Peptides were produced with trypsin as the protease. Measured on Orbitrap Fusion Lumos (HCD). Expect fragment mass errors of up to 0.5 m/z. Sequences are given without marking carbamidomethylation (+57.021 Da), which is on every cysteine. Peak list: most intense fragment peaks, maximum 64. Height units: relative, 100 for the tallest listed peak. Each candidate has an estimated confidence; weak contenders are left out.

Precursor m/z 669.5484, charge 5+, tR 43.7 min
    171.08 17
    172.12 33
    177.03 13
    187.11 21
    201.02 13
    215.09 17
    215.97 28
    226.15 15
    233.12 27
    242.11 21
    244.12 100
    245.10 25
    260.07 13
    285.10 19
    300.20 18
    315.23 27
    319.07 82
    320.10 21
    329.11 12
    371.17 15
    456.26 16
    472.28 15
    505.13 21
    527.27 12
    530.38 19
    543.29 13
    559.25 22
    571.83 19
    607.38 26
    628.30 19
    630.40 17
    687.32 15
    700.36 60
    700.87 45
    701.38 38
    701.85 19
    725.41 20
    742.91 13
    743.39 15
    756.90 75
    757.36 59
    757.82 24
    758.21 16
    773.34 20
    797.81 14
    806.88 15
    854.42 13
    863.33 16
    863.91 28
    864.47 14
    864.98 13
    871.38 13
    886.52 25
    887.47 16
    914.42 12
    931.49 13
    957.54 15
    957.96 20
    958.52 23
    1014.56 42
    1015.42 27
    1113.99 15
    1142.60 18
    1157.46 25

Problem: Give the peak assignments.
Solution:
* 244.12 = y2
* 315.23 = y3
* 530.38 = y5
* 773.34 = y7
* 886.52 = y8
* 1014.56 = y9
* 1142.60 = y10
* 571.83 = y10(2+)
* 607.38 = y11(2+)
* 700.36 = y13(2+)
* 756.90 = y14(2+)
* 957.54 = y18(2+)
* 172.12 = b2
* 319.07 = b3
* 226.15 = y2-H2O
* 543.29 = b5-NH3
* 743.39 = b7-NH3
* 887.47 = y8 iso1
* 1015.42 = y9 iso1

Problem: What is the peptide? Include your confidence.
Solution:
- NGFIQSLKDDPSQSTNVLGEAKKLNESQAPK (confidence 0.99)